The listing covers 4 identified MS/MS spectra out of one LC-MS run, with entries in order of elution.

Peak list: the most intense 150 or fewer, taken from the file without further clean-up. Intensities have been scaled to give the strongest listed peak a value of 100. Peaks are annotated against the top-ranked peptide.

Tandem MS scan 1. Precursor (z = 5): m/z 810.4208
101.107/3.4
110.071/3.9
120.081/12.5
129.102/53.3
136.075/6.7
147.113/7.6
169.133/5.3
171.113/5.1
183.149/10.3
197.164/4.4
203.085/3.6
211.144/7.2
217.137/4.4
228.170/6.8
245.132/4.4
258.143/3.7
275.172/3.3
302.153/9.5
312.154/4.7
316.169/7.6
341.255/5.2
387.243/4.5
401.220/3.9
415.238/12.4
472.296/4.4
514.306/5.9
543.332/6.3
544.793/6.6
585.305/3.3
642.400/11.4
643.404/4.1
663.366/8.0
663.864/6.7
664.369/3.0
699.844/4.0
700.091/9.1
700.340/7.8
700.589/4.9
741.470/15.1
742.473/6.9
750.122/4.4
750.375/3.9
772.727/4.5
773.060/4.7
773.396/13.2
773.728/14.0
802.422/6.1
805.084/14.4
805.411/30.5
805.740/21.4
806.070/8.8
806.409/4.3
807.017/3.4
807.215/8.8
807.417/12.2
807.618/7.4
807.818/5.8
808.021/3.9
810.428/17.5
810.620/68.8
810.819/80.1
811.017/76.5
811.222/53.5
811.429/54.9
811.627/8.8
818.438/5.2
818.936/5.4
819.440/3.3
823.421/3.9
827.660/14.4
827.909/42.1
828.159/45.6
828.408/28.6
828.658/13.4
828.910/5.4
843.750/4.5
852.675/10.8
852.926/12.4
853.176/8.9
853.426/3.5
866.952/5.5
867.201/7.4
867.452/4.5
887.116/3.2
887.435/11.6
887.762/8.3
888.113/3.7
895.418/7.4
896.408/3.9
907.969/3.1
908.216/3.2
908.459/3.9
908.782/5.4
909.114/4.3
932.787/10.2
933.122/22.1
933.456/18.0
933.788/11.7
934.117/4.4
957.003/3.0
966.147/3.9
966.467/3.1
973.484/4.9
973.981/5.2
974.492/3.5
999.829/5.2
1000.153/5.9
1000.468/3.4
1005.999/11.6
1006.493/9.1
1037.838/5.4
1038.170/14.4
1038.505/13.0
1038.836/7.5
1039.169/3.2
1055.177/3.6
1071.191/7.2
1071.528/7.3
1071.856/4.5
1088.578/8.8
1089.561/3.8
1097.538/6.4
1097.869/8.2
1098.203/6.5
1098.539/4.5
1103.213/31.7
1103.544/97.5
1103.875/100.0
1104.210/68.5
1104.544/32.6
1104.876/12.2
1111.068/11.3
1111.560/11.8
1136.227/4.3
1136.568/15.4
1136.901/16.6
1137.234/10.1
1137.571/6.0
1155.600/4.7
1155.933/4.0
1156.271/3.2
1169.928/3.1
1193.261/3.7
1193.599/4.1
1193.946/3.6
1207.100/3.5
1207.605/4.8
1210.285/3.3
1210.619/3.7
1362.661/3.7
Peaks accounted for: 1103.875: y(29)+++ M+2; 1103.544: y(29)+++ M+1; 1104.210: y(29)+++ M+3; 129.102: y(1)-H2O+; 1103.213: y(29)+++; 933.122: y(24)+++ M+1; 933.456: y(24)+++ M+2; 1136.901: y(30)+++ M+2; 1136.568: y(30)+++ M+1; 741.470: b(7)+; 805.084: y(21)+++; 1038.170: y(27)+++ M+1; 1038.505: y(27)+++ M+2; 120.081: immonium F; 415.238: internal VLMA; 807.417: parent-NH3^5 M+2; 933.788: y(24)+++ M+3; 887.435: y(15)++; 642.400: b(6)+; 932.787: y(24)+++; 1137.234: y(30)+++ M+3; 302.153: internal MAV; 1088.578: b(30)+++; 807.215: parent-NH3^5 M+1; 663.366: y(11)++; 147.113: y(1)+; 316.169: internal LMA; 1038.836: y(27)+++ M+3; 807.618: parent-NH3^5 M+3; 211.144: b(2)-NH3+; 742.473: b(7)+ M+1; 228.170: b(2)+; 136.075: immonium Y; 663.864: y(11)++ M+1; 543.332: b(5)+; 818.936: b(15)++ M+1; 1037.838: y(27)+++; 341.255: b(3)+; 973.981: y(17)++ M+1; 818.438: b(15)++; 973.484: y(17)++; 1207.605: y(21)++ M+1; 312.154: internal PVD; 472.296: b(4)+; 1136.227: y(30)+++; 643.404: b(6)+ M+1; 110.071: immonium H; 908.459: b(25)+++; 401.220: internal MAVV; 258.143: y(2)-NH3+; 1207.100: y(21)++; 101.107: a(1)+; 807.017: parent-NH3^5; 275.172: y(2)+; 585.305: y(4)+; 819.440: b(15)++ M+2; 887.116: y(23)+++; 664.369: y(11)++ M+2
Call: KVLMAVVPVDTVHMDVRPDTAEGFDALRSLAEYFQK
Probability: 90%

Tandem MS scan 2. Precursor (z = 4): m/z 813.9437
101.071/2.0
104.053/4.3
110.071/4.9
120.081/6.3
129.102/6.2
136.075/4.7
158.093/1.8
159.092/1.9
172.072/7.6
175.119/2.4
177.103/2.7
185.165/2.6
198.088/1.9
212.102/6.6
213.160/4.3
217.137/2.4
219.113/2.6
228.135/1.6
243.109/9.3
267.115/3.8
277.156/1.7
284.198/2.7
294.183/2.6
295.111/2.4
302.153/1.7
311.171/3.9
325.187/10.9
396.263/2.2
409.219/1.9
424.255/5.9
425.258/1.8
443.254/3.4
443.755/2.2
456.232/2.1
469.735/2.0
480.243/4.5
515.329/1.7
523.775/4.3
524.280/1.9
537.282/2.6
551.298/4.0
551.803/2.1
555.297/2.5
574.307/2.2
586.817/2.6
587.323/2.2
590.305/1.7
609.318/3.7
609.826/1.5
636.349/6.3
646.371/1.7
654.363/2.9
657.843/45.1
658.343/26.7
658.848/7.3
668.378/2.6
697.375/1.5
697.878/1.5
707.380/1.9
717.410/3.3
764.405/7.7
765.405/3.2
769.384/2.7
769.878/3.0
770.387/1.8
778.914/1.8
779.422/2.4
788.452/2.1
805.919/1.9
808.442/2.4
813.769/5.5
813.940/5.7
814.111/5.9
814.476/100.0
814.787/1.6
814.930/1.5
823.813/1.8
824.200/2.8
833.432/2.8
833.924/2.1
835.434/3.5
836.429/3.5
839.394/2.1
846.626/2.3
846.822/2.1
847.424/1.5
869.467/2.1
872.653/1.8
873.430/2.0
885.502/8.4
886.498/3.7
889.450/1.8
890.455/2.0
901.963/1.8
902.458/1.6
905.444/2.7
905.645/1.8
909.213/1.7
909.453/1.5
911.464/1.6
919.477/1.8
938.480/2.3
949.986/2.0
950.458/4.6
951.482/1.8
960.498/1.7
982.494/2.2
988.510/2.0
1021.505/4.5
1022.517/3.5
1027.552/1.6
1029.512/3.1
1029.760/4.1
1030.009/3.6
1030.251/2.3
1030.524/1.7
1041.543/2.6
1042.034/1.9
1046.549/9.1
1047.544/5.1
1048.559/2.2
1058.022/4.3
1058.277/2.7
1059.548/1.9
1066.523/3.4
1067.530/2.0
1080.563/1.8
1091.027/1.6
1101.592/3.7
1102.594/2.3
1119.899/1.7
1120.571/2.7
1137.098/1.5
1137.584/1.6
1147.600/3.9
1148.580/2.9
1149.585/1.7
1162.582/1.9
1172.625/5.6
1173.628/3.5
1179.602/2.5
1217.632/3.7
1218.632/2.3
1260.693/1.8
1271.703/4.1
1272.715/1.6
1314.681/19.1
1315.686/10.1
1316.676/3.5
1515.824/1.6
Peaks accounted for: 657.843: y(13)++; 658.343: y(13)++ M+1; 1314.681: y(13)+; 325.187: internal PNL; 1315.686: y(13)+ M+1; 764.405: y(7)+; 658.848: y(13)++ M+2; 636.349: y(5)+; 120.081: immonium F; 424.255: internal PNLV; 813.940: parent++++; 1172.625: b(13)+; 136.075: immonium Y; 950.458: y(9)+; 480.243: internal PPVAD; 1021.505: y(10)+; 213.160: b(2)+; 104.053: immonium M; 1271.703: b(14)+; 1217.632: y(12)+; 609.318: y(12)++; 1101.592: b(12)+; 1173.628: b(13)+ M+1; 835.434: y(8)+; 1022.517: y(10)+ M+1; 765.405: y(7)+ M+1; 284.198: b(3)+; 1120.571: y(11)+; 537.282: y(4)+; 185.165: a(2)+; 294.183: internal VPP; 808.442: b(9)-H2O+; 175.119: y(1)+; 1102.594: b(12)+ M+1; 1218.632: y(12)+ M+1; 869.467: y(17)++; 101.071: immonium Q; 707.380: y(6)+; 409.219: y(3)+; 425.258: internal PNLV M+1; 158.093: y(1)-NH3+; 1272.715: b(14)+ M+1; 228.135: internal GAV; 1515.824: b(16)+
Call: LVAPLSSASFAGAVIMPNLVPPVADAGAVQAYR
Probability: 99%

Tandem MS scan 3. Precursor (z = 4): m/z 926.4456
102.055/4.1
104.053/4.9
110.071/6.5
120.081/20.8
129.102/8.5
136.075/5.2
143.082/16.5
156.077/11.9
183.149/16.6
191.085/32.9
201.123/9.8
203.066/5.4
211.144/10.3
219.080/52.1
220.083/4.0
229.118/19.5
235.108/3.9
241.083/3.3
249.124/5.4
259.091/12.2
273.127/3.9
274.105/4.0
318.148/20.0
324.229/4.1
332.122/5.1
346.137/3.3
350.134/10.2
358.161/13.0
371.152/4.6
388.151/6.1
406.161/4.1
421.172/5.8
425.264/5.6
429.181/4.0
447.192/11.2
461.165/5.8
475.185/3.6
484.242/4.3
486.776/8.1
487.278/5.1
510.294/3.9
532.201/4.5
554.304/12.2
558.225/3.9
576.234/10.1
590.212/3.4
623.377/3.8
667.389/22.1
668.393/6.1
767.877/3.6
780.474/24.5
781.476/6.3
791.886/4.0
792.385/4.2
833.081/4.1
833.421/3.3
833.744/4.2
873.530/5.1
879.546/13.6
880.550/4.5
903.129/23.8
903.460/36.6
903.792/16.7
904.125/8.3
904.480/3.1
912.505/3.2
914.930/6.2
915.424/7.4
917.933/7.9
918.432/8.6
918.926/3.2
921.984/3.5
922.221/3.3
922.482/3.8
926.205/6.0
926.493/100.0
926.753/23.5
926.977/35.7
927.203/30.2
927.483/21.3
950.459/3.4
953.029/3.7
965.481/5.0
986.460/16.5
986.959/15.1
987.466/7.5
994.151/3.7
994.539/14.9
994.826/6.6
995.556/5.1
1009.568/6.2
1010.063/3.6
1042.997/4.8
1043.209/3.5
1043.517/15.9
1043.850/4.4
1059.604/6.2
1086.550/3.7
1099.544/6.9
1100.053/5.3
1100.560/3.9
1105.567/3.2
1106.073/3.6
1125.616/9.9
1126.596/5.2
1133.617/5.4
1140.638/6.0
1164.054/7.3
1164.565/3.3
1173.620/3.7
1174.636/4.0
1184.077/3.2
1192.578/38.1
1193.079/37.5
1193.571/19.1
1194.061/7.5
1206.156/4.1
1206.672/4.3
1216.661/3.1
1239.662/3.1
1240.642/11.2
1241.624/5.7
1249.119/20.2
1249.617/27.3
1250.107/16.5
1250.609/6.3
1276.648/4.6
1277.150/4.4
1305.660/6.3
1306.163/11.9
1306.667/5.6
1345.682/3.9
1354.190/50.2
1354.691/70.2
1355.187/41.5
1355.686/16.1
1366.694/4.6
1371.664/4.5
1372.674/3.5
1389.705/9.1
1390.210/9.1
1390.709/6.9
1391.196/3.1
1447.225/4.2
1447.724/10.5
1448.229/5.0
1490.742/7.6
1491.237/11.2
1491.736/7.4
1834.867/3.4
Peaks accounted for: 1354.691: y(23)++ M+1; 219.080: b(2)+; 1354.190: y(23)++; 1355.187: y(23)++ M+2; 1192.578: y(20)++; 1193.079: y(20)++ M+1; 903.460: y(23)+++ M+1; 191.085: a(2)+; 1249.617: y(21)++ M+1; 780.474: y(6)+; 903.129: y(23)+++; 667.389: y(5)+; 120.081: immonium F; 1249.119: y(21)++; 318.148: b(3)+; 229.118: internal VE; 1193.571: y(20)++ M+2; 903.792: y(23)+++ M+2; 183.149: internal PI-CO; 986.460: y(16)++; 1355.686: y(23)++ M+3; 986.959: y(16)++ M+1; 879.546: y(7)+; 358.161: internal VEE; 554.304: y(4)+; 259.091: internal EE; 156.077: y(1)+; 1306.163: y(22)++ M+1; 1240.642: y(10)+; 1491.237: y(26)++ M+1; 447.192: b(4)+; 1447.724: y(25)++ M+1; 211.144: internal PI; 350.134: internal FSD; 576.234: b(5)+; 1125.616: y(9)+; 201.123: internal VE-CO; 1390.210: y(24)++ M+1; 1389.705: y(24)++; 918.432: y(15)++ M+1; 904.125: y(23)+++ M+3; 917.933: y(15)++; 1490.742: y(26)++; 987.466: y(16)++ M+2; 1491.736: y(26)++ M+2; 1164.054: y(19)++; 1099.544: y(18)++; 1390.709: y(24)++ M+2; 110.071: immonium H; 1305.660: y(22)++; 781.476: y(6)+ M+1; 668.393: y(5)+ M+1; 388.151: internal EEF-H2O; 421.172: internal FSDA; 425.264: y(3)+; 1306.667: y(22)++ M+2; 203.066: internal SD; 1100.053: y(18)++ M+1; 136.075: immonium Y; 1448.229: y(25)++ M+2; 104.053: immonium M; 1042.997: y(17)++; 1371.664: y(11)+; 880.550: y(7)+ M+1; 1447.225: y(25)++; 102.055: immonium E; 406.161: internal EEF; 833.081: y(21)+++; 324.229: internal PIL; 274.105: internal SDA; 220.083: b(2)+ M+1; 429.181: b(4)-H2O+; 1100.560: y(18)++ M+2; 558.225: b(5)-H2O+; 510.294: internal PILGE; 235.108: internal FS; 623.377: internal PILGEL; 994.151: y(26)+++; 767.877: y(12)++; 1372.674: y(11)+ M+1; 1834.867: y(15)+; 241.083: internal EE-H2O; 1164.565: y(19)++ M+1; 833.421: y(21)+++ M+1; 918.926: y(15)++ M+2; 1184.077: y(20)-NH3++
Call: SMVEEFSDAPILGELIHGQDYMDMDVLLERLH
Probability: 99%

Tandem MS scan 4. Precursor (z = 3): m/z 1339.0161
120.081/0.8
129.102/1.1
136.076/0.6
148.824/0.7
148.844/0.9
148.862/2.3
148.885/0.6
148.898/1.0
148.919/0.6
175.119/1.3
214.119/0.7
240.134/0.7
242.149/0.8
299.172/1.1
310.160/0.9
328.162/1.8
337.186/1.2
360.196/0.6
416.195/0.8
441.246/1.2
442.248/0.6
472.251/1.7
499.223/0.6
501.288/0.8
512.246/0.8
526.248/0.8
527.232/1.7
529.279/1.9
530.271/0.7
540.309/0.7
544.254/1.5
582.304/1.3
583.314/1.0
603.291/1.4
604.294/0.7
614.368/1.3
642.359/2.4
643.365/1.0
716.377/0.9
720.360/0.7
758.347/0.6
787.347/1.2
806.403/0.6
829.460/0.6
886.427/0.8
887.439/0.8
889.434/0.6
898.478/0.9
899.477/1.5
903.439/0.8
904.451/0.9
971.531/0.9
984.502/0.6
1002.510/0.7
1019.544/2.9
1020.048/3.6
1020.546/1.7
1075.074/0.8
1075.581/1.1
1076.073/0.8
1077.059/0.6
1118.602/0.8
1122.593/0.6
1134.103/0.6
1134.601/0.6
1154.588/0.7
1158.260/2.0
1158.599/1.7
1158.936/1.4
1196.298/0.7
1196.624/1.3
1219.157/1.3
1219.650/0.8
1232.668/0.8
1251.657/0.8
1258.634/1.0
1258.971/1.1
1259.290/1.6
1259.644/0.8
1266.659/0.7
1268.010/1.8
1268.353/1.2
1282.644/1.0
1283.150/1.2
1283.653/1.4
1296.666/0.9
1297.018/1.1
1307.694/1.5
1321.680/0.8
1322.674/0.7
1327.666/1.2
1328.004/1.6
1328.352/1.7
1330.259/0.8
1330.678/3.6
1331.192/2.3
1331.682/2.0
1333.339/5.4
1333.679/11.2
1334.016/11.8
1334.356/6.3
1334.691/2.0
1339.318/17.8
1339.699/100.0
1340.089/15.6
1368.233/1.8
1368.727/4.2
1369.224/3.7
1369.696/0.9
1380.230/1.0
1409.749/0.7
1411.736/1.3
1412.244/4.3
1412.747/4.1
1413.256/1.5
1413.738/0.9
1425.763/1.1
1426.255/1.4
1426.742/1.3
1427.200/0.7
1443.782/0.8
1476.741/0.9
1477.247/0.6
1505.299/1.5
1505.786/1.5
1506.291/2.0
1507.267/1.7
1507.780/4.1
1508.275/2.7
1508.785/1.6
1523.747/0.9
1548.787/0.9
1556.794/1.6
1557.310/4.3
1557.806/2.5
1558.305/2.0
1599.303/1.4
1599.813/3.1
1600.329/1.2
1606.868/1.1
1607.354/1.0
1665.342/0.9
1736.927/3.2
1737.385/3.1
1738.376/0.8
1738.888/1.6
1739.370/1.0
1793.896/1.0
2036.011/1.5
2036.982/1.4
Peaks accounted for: 1334.016: parent-NH3+++ M+2; 1333.679: parent-NH3+++ M+1; 1334.356: parent-NH3+++ M+3; 1333.339: parent-NH3+++; 1368.727: y(24)++ M+1; 1507.780: y(26)++ M+1; 1369.224: y(24)++ M+2; 1020.048: y(17)++ M+1; 1019.544: y(17)++; 1508.275: y(26)++ M+2; 1368.233: y(24)++; 1507.267: y(26)++; 1020.546: y(17)++ M+2; 527.232: b(5)-NH3+; 1556.794: y(27)++; 1508.785: y(26)++ M+3; 544.254: b(5)+; 1426.255: y(25)++ M+1; 175.119: y(1)+; 582.304: y(4)+; 787.347: b(7)-NH3+; 299.172: b(3)+; 1425.763: y(25)++; 1258.634: b(23)-NH3++; 416.195: internal LGMN; 886.427: b(8)-NH3+; 526.248: b(5)-H2O+; 242.149: b(2)+; 903.439: b(8)+; 1002.510: b(9)+; 1077.059: y(18)++; 806.403: y(13)++; 136.076: immonium Y; 984.502: b(9)-H2O+
Call: QLGMNPYVVYDGLEGLIDGKIKEATRELTNDMIYR
Probability: 90%

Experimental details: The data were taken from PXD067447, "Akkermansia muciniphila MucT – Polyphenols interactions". Material from Akkermansia muciniphila ATCC BAA-835 was analysed. Recorded for this sample: strain: MucT (ATCC BAA-835); material: cells; medium: basal medium; treatment: vehicle control; time: 21 h. The digest was prepared with trypsin. The fragmentation method was HCD, and the measurements were made on Orbitrap Exploris 480.